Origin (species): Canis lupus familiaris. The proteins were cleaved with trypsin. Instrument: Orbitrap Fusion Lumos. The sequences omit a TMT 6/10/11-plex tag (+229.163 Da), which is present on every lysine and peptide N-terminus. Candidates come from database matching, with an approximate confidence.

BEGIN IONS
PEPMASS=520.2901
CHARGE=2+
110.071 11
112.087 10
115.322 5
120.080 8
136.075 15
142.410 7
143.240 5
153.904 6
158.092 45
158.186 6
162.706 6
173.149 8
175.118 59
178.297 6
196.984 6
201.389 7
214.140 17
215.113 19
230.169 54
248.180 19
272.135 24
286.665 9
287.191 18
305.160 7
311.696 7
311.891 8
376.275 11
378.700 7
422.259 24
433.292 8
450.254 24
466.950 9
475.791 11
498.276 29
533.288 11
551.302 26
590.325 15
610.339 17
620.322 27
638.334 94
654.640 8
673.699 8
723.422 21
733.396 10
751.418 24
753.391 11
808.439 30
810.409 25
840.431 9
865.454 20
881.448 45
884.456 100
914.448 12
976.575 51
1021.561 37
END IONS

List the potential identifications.
  GYTSLGGR, 99%

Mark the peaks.
R-NH3 immonium = 112.087; Y immonium = 136.075; y1-NH3 = 158.092; y1 = 175.118; y2-NH3 = 215.113; whole tag = 230.169; y3-NH3 = 272.135; b1 = 287.191; a2 = 422.259; b2 = 450.254; b3-H2O = 533.288; b3 = 551.302; y6 = 590.325; a4 = 610.339; b4-H2O = 620.322; b4 = 638.334; a5 = 723.422; b5 = 751.418; y7 = 753.391; b6 = 808.439; b7 = 865.454

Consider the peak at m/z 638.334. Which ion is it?
It is b4 at m/z 638.334: the first 4 residues (GYTS), charge 1+.

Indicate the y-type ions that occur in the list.
y1, y6 and y7.